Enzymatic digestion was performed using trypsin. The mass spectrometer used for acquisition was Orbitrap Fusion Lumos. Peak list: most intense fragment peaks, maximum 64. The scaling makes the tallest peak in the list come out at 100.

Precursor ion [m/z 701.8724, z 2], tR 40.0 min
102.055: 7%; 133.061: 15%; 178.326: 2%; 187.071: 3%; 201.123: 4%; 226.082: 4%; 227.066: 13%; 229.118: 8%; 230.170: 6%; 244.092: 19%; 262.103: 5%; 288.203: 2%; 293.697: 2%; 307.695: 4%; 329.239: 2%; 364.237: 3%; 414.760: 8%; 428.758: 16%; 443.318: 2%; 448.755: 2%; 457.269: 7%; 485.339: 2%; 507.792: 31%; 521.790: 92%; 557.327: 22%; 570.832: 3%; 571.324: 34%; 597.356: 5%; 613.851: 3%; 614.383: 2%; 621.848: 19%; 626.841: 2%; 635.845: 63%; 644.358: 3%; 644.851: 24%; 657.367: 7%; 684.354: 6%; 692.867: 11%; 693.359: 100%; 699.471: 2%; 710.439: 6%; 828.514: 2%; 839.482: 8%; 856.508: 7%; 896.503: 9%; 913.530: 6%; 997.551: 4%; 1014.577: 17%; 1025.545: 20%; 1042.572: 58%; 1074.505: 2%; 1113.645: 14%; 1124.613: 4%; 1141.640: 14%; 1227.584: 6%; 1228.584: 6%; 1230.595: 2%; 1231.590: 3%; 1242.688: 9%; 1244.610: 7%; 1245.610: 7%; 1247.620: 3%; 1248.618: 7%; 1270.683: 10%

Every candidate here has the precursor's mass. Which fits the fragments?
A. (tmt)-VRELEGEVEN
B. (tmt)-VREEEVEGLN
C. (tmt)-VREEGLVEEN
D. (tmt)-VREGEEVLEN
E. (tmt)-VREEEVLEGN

Candidate A, (tmt)-VRELEGEVEN. Matching the b and y ions to the spectrum gives 16 for A, 7 for B, 12 for C, 10 for D and 7 for E.

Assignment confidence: very high, 99%
Annotated peaks:
102.06 → immonium E
133.06 → y1
187.07 → int EG
201.12 → int EV-CO
229.12 → int EV
230.17 → whole tag
244.09 → y2-H2O
262.10 → y2
329.24 → b1
428.76 → b5++
448.76 → b6-NH3++
457.27 → b6++
485.34 → b2
521.79 → b7++
571.32 → b8++
597.36 → b3-NH3
614.38 → b3
626.84 → b9-H2O++
635.85 → b9++
692.87 → parent-H2O++
693.36 → parent-NH3++
710.44 → b4-NH3
828.51 → a5
839.48 → b5-NH3
856.51 → b5
896.50 → b6-NH3
913.53 → b6
1014.58 → a7
1025.55 → b7-NH3
1042.57 → b7
1074.51 → y9
1113.65 → a8
1124.61 → b8-NH3
1141.64 → b8
1242.69 → a9
1270.68 → b9